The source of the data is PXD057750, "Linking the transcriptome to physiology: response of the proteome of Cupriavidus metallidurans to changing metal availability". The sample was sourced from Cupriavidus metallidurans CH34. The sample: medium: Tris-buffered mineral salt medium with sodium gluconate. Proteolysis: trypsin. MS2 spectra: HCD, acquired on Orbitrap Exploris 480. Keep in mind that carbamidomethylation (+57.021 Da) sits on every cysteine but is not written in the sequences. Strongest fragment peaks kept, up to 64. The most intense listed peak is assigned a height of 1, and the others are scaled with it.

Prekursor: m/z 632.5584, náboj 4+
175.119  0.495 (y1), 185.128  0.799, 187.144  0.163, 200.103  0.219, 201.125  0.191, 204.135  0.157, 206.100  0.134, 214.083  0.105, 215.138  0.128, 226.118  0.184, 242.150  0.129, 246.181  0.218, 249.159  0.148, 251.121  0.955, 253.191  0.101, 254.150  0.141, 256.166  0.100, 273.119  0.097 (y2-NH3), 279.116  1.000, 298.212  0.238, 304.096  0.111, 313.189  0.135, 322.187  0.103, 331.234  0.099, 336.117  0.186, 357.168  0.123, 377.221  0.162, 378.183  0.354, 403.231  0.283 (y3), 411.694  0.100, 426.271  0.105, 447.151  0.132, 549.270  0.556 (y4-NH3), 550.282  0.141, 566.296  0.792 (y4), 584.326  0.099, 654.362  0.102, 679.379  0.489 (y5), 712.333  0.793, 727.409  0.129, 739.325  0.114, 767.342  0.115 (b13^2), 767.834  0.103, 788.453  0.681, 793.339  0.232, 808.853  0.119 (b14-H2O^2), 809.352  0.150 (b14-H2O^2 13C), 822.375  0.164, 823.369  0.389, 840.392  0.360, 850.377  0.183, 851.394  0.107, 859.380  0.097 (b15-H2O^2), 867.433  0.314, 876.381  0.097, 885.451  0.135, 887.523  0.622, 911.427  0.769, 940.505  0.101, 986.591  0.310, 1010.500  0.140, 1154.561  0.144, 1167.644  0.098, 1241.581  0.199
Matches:
- LWDDHTVHVEEDGTTLLYIDR (0.90)
Explained intensity: 19%
Backbone bonds with an ion: 5 of 20
From protein: 3-isopropylmalate dehydratase large subunit (leuC, Q1LKH4)
Protein positions: 9-29
Protein's organism: Cupriavidus metallidurans
Probably mixed in: IAIAGPMSGSVAQYGDMVK, charge 3, m/z 632.32; its peaks: b2 185.128, y2 246.181, b3 298.212, y3 377.221, b5 426.271, b7 654.362, y6 712.333, y7 840.392, b10 885.451, y8 911.427, y9 1010.500, y11 1154.561, y12 1241.581